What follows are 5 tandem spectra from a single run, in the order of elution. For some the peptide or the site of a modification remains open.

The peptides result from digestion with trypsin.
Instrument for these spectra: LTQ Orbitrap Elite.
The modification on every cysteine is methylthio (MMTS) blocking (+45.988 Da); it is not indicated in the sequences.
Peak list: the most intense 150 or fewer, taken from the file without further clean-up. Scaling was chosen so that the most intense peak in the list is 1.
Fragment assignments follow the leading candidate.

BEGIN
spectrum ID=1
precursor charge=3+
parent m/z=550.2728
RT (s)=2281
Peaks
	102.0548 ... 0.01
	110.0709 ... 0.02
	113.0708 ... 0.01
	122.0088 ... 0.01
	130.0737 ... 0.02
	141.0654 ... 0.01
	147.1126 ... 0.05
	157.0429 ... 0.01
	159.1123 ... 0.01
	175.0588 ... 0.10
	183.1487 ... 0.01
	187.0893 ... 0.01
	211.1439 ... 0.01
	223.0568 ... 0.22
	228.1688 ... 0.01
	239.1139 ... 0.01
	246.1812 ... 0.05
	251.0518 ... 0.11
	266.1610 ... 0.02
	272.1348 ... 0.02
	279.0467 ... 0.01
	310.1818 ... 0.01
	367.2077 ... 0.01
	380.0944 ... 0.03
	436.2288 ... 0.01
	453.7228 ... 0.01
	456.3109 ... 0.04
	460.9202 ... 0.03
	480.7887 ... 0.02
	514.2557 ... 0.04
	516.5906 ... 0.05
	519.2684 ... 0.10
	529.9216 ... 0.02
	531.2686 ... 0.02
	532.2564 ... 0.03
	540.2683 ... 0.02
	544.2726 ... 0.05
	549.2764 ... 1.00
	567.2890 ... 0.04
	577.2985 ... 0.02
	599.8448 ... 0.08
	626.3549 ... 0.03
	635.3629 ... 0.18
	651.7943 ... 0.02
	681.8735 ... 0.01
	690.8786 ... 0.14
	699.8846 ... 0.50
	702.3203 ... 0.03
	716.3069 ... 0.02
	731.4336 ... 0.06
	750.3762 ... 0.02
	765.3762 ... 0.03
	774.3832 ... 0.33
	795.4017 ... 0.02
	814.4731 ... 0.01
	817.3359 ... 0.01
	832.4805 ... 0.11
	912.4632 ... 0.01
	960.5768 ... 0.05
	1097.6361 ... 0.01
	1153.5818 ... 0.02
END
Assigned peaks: 147.1126: y1 +K, 246.1812: y2 +V, 731.4336: y7, 832.4805: y8 +T, 960.5768: y9 +K, 480.7887: y9²⁺, 1097.6361: y10 +H, 599.8448: y11²⁺ +T, 635.3629: y12²⁺ +A, 699.8846: y13²⁺ +E, 774.3832: y14²⁺ +C, 516.5906: y14³⁺, 251.0518: b2 +TC, 380.0944: b3 +E, 817.3359: b7, 702.3203: b13²⁺, 228.1688: y2-H2O, 814.4731: y8-H2O, 626.3549: y12-H2O²⁺, 690.8786: y13-H2O²⁺, 765.3762: y14-H2O²⁺, 223.0568: a2, 544.2726: precursor-H2O³⁺, 183.1487: int. PI-CO, 211.1439: int. PI, 239.1139: int. TH, 266.1610: int. HK, 279.0467: int. CE, 367.2077: int. THK, 102.0548: immonium E, 110.0709: immonium H
Putative IDs:
#1 TCEATHKTSTSPIVK - 0.99
Monoisotopic mass: 1647.7960 Da
Error: +0.3 ppm

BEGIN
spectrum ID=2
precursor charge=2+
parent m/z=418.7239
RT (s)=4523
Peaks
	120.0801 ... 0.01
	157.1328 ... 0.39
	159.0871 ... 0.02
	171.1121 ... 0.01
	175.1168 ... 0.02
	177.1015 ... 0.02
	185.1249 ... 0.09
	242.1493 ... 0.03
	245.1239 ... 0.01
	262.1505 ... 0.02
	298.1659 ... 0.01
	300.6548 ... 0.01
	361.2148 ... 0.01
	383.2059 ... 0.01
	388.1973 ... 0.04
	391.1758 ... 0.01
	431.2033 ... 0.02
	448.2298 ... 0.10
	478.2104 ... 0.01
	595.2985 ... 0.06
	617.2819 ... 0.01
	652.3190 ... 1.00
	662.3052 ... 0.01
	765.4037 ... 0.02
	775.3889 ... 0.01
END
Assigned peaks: 175.1168: y1 +R, 262.1505: y2 +S, 448.2298: y3 +W, 595.2985: y4 +F, 652.3190: y5 +G, 765.4037: y6 +I, 383.2059: y6²⁺, 242.1493: b3 +AIG, 245.1239: y2-NH3, 431.2033: y3-NH3, 157.1328: a2, 171.1121: int. IG, 391.1758: int. GFW, 478.2104: int. GFWS, 120.0801: immonium F
Putative IDs:
#1 AIGFWSR - 0.99
Monoisotopic mass: 835.4341 Da
Error: -1.0 ppm

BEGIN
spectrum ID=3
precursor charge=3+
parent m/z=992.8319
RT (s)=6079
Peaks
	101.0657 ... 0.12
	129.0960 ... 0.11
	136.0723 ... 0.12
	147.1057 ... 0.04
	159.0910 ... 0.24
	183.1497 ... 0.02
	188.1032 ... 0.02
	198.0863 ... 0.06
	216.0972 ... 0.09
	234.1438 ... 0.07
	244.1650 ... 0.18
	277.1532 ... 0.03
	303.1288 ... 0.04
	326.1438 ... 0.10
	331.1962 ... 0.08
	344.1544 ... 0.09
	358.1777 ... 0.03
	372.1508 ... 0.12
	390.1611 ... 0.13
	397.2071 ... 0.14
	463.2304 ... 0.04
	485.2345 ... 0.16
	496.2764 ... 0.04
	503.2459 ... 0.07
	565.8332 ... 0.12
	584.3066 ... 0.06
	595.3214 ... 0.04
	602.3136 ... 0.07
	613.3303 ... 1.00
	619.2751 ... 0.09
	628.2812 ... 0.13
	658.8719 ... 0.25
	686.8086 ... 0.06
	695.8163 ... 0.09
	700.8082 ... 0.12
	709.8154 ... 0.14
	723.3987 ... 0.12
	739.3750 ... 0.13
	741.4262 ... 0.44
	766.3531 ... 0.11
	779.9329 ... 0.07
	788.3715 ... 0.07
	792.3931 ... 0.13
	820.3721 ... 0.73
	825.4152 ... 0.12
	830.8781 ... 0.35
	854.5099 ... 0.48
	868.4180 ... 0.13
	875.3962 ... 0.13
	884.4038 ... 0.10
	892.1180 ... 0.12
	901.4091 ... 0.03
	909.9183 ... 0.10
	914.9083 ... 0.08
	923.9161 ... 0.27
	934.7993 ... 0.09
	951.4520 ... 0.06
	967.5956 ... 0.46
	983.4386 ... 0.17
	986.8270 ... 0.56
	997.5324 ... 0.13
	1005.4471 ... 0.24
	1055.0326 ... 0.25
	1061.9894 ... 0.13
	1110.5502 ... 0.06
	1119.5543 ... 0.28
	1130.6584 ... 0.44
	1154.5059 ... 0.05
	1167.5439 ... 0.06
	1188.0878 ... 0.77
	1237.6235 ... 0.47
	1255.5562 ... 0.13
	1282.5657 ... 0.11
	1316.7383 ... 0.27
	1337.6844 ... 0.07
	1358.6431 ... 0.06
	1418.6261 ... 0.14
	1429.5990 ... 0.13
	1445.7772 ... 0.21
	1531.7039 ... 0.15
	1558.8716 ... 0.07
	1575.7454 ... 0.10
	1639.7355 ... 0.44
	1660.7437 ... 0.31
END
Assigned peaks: 244.1650: y2 +PK, 331.1962: y3 +S, 613.3303: y6 +PGQ, 741.4262: y7 +K, 1119.5543: y19²⁺, 1188.0878: y20²⁺ +H, 1237.6235: y21²⁺ +V, 1337.6844: y23²⁺ +SI, 892.1180: y23³⁺, 303.1288: b3 +SSQ, 390.1611: b4 +S, 503.2459: b5 +I, 602.3136: b6 +V, 739.3750: b7 +H, 595.3214: y6-H2O, 1110.5502: y19-H2O²⁺, 372.1508: b4-H2O, 485.2345: b5-H2O, 584.3066: b6-H2O, 1358.6431: b24-NH3²⁺, 986.8270: precursor-H2O³⁺, 463.2304: int. WYL, 159.0910: immonium W
Putative IDs:
#1 SSQSIVHS(fo)DGITYLEWYLQKPGQSPK - 0.25
#2 SSQSIVHSDGIT(fo)YLEWYLQKPGQSPK - 0.05

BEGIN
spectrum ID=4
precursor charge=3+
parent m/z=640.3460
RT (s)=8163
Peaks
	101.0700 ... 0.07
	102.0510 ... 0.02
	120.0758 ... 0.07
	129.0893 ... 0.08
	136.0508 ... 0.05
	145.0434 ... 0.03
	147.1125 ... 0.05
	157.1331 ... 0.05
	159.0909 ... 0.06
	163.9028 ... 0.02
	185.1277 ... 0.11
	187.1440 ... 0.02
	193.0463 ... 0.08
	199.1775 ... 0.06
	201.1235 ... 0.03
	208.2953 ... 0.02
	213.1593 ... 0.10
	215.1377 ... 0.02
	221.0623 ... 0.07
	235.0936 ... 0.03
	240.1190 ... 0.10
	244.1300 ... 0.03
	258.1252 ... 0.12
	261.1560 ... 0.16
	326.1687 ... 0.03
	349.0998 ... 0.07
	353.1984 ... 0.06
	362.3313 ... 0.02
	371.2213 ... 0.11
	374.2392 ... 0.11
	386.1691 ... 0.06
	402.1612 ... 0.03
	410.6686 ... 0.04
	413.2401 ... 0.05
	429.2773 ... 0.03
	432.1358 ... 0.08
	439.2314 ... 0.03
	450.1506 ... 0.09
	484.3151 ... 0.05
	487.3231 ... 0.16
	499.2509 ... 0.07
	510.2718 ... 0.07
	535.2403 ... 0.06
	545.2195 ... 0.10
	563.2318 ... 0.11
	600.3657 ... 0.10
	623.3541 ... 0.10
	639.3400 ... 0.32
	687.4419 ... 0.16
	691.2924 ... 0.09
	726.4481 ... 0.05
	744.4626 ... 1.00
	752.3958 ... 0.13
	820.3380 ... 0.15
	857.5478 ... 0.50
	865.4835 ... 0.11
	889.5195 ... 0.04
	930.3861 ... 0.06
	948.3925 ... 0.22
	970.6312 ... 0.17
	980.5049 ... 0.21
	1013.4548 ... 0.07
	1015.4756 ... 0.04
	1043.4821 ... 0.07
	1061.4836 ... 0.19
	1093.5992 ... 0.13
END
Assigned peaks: 147.1125: y1 +K, 261.1560: y2 +N, 374.2392: y3 +L, 487.3231: y4 +L, 687.4419: y6 +SI, 744.4626: y7 +G, 857.5478: y8 +I, 429.2773: y8²⁺, 970.6312: y9 +L, 349.0998: b3 +ACQ, 450.1506: b4 +T, 563.2318: b5 +L, 691.2924: b6 +Q, 820.3380: b7 +E, 948.3925: b8 +Q, 1061.4836: b9 +L, 244.1300: y2-NH3, 726.4481: y7-H2O, 432.1358: b4-H2O, 545.2195: b5-H2O, 930.3861: b8-H2O, 193.0463: a2, 535.2403: a5, 187.1440: int. TL-CO, 201.1235: int. SI, 215.1377: int. TL, 386.1691: int. QEQ, 499.2509: int. LQEQ, 101.0700: immonium Q
Putative IDs:
#1 ACQTLQEQLIGSILLNK as its M+1 isotope - 0.99
Monoisotopic mass: 1917.0064 Da

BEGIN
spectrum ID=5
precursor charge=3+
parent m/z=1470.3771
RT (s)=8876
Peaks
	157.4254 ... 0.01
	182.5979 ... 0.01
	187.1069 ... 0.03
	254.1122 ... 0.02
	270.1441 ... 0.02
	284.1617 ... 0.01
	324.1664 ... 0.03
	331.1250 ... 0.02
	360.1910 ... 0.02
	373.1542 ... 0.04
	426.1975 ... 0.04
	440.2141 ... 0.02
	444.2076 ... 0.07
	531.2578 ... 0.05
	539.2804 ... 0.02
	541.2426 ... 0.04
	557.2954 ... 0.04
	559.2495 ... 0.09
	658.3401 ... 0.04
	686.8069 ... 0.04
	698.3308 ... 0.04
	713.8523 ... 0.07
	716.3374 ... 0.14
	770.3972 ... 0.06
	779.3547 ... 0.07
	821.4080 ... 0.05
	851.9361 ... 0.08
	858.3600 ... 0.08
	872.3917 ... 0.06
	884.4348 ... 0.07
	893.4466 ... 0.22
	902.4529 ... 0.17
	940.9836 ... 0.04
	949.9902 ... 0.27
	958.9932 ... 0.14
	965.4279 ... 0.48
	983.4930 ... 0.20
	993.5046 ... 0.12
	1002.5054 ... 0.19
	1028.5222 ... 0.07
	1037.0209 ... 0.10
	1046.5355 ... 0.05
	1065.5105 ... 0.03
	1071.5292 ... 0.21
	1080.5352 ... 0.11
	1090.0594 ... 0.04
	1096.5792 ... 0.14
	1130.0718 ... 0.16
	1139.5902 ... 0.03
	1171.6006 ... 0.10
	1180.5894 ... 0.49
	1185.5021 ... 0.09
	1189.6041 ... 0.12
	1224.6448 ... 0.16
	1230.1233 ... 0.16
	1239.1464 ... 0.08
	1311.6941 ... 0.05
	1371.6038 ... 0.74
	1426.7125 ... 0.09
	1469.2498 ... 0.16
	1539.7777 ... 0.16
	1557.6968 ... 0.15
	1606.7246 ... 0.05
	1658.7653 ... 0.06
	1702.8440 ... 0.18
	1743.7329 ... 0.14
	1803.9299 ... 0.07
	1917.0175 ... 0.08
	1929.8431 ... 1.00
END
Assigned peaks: nothing assigned
Putative IDs: no confident match